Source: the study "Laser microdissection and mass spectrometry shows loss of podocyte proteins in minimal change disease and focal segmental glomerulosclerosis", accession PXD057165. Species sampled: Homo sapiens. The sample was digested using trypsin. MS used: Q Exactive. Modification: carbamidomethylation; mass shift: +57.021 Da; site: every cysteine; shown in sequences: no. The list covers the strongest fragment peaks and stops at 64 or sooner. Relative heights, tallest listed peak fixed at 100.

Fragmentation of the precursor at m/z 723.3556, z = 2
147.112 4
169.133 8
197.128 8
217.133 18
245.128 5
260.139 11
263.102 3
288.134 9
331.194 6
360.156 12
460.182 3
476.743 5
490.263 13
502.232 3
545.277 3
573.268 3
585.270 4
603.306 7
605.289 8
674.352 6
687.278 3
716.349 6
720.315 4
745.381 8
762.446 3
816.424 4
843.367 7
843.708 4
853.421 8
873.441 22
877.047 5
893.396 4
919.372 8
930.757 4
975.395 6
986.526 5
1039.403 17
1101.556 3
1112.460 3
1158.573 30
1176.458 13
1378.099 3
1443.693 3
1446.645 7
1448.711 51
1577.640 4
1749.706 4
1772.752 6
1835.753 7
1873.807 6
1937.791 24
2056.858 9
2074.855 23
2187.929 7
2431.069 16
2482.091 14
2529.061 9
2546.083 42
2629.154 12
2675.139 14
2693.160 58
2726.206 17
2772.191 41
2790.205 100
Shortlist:
1. TWGDLGAAAGGGTPSK - 99%
PTMs: none; Monoisotopic mass: 1444.6947 Da; Bond coverage: 10 of 15; Source protein: cAMP-dependent protein kinase type II-beta regulatory subunit (PRKAR2B, P31323); Organism: Homo sapiens; Stretches of unproven order: T1-W2, G10-T13, P14-S15
Fragment annotation:
- 1158.573: y(14)
- 873.441: y(11)
- 260.139: a(2)
- 288.134: b(2)
- 745.381: y(9)
- 603.306: y(7)
- 331.194: y(3)
- 674.352: y(8)
- 986.526: y(12)
- 816.424: y(10)
- 147.112: y(1)
- 460.182: b(4)
- 1101.556: y(13)
- 573.268: b(5)